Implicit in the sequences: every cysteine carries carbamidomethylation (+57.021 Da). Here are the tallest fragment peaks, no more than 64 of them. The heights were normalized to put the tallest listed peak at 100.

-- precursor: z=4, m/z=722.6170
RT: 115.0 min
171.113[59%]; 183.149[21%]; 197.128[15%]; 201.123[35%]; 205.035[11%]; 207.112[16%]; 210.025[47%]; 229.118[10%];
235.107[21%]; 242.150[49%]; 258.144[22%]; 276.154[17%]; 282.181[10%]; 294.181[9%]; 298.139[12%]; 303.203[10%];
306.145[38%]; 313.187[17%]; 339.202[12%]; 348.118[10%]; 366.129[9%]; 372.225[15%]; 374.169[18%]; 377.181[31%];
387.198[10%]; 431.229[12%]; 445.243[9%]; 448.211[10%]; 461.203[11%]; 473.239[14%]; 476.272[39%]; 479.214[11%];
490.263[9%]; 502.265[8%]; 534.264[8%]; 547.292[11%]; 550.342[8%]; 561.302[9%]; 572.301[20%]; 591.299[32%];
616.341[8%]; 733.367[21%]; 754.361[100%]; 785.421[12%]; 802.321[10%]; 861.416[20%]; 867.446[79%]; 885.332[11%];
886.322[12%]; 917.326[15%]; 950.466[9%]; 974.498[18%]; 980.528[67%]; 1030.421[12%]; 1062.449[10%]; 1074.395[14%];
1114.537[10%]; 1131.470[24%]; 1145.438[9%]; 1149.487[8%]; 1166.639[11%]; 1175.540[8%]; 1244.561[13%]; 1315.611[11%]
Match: AVAAYALTLDDRDSMQSVILYDSLEK
Estimated confidence: fairly high, 90%
Lower-ranked matches: -
Mods: none | Molecular formula: C126H203N31O44S | Calculated mass: 2886.4321 Da | Explained intensity: 57% | Protein: Complement C5 isoform X1 (c5, A0A1S3PRG9) | Location: 1204-1229 | Species: Salmo salar | Order not fixed by the main ion series: A1-V2, Y5-A6, T8-Q16, S17-V18, S23-L24, E25-K26
Matched peaks: {"b2": 171.113, "int. SL": 201.123, "int. AY-28": 207.112, "int. LD": 229.118, "int. AY": 235.107, "b3": 242.150, "y2-18": 258.144, "y2": 276.154, "int. AAY": 306.145, "b4": 313.187, "int. YDS-18": 348.118, "int. YDS": 366.129, "int. AAYA": 377.181, "y4": 476.272, "int. LYDS": 479.214, "b6": 547.292, "y5": 591.299, "y6": 754.361, "b16^2+": 861.416, "y7": 867.446, "y8": 980.528, "y19^2+": 1114.537, "y10": 1166.639}

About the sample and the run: Sampled organism(s): Salmo salar. Recorded for this sample: material: blood plasma. Proteins were cut into peptides with trypsin. Measurements were performed with Q Exactive as the instrument.